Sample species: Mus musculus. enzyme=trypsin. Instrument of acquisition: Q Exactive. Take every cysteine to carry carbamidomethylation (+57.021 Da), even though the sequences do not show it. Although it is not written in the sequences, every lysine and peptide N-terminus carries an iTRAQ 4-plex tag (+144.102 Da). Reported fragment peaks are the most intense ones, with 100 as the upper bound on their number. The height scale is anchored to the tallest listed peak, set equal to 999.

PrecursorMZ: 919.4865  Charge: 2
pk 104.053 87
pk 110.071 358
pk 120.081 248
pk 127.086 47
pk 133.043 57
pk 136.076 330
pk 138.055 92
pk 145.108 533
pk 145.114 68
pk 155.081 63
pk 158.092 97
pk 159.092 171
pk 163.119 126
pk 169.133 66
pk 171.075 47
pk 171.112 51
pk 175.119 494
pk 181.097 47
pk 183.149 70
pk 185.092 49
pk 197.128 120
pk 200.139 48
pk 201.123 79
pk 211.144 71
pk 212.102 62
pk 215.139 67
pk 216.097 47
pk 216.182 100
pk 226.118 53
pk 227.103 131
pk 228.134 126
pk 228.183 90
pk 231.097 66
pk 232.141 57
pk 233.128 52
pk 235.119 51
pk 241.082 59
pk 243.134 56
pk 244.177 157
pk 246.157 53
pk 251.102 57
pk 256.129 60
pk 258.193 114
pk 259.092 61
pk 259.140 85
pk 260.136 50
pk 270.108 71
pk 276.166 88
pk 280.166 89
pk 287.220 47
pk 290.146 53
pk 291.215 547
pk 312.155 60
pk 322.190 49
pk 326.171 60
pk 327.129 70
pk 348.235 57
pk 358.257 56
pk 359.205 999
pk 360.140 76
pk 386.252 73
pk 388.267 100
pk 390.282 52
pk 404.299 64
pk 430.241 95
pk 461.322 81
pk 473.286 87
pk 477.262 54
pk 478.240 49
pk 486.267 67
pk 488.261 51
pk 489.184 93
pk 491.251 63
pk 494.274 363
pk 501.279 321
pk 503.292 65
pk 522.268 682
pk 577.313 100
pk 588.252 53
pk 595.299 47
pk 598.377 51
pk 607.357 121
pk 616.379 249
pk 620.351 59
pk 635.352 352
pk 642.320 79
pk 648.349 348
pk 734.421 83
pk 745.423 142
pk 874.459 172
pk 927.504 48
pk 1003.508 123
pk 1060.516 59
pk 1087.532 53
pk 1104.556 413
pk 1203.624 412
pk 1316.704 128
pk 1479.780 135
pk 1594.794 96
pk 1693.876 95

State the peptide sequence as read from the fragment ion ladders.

Converting the precursor at m/z 919.4865 (2+) to neutral mass gives 1836.958 Da.

Start at 19.018 (water plus a proton) and follow the y series from the C-terminus:
y1 175.119: +156.101 = R
y2 276.166: +101.047 = T
y4 503.292: +227.126 = possibly A + R, or L/I + N, or Q + V (order not shown)
y5 616.379: +113.087 = L/I
y6 745.423: +129.044 = E
y7 874.459: +129.036 = E
y8 1003.508: +129.049 = E
y9 1104.556: +101.048 = T
y10 1203.624: +99.068 = V
y11 1316.704: +113.080 = L/I
y12 1479.780: +163.076 = Y
y13 1594.794: +115.014 = D
From the last y ion to the intact peptide (MH+): 243.17 = V with the terminal +144.10

b series, read from the N-terminus, starting from a proton (1.007):
b1 244.177: +243.170 = V with the terminal +144.10
b2 359.205: +115.028 = D
b3 522.268: +163.063 = Y
b4 635.352: +113.084 = L/I
b5 734.421: +99.069 = V

From these steps alone: VDYLVTEEEL(227.126 Da)TR. I and L are not distinguished.

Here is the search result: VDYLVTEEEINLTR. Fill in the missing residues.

- NL: calculated 227.127, observed 227.126
Peptide mass: 1836.959 Da (calculated).

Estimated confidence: very high
Fragment assignments: 359.205 is b2, 522.268 is b3, 145.108 is intact tag, 175.119 is y1, 1104.556 is y9, 1203.624 is y10, 494.274 is a3, 635.352 is b4, 136.076 is immonium Y, 616.379 is y5, 874.459 is y7, 244.177 is b1, 745.423 is y6, 1479.780 is y12, 1316.704 is y11, 228.134 is IN internal, 1003.508 is y8, 607.357 is a4, 197.128 is LT-H2O internal, 216.182 is a1, 158.092 is y1-NH3, 1594.794 is y13, 489.184 is TEEE internal, 276.166 is y2, 259.140 is y2-NH3, 734.421 is b5, 201.123 is VT internal, 360.140 is TEE internal, 486.267 is y4-NH3, 215.139 is LT internal, 231.097 is TE internal, 503.292 is y4, 491.251 is DYLV internal, 259.092 is EE internal, 241.082 is EE-H2O internal, 243.134 is EI internal, 1087.532 is y9-NH3, 200.139 is IN-CO internal